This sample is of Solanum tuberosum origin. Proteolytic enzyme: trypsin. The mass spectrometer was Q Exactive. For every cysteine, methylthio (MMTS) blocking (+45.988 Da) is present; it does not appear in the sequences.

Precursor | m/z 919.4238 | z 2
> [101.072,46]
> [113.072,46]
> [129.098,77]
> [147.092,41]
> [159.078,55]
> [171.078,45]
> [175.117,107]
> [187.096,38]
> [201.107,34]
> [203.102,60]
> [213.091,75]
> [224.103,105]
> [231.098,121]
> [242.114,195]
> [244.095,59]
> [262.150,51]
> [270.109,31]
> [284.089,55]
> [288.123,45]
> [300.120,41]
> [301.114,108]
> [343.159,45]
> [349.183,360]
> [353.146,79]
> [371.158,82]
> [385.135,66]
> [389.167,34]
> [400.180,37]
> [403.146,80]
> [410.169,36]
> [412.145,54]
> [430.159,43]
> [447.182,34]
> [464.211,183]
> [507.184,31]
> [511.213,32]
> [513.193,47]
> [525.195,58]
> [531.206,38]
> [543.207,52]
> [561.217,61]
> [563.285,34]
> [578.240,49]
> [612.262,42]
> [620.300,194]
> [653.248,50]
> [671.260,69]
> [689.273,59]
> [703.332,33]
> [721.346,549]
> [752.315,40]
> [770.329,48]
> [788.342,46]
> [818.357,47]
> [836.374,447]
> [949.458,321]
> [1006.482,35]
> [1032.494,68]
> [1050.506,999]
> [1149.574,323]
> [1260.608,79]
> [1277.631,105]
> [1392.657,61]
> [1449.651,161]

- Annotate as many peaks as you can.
  1050.506 -> y10; 721.346 -> y7; 836.374 -> y8; 349.183 -> y3; 1149.574 -> y11; 949.458 -> y9; 242.114 -> b3-H2O; 620.300 -> y6; 464.211 -> y4; 231.098 -> int. TE; 301.114 -> int. GDQ; 175.117 -> y1; 1277.631 -> y12; 371.158 -> b4-H2O; 403.146 -> int. TEGD; 1260.608 -> y12-NH3; 671.260 -> b7-H2O; 1032.494 -> y10-H2O; 1392.657 -> y13; 561.217 -> b6; 203.102 -> int. TE-CO; 689.273 -> b7; 159.078 -> b2; 543.207 -> b6-H2O; 262.150 -> y2; 770.329 -> b8-H2O; 818.357 -> y8-H2O; 788.342 -> b8; 101.072 -> immonium Q; 343.159 -> int. DQV; 430.159 -> int. EGDQ; 400.180 -> int. GDQV; 447.182 -> y4-NH3; 389.167 -> b4; 703.332 -> y7-H2O

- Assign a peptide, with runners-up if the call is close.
  ASTEGDQVTLDTGVDSSR (confidence 0.99)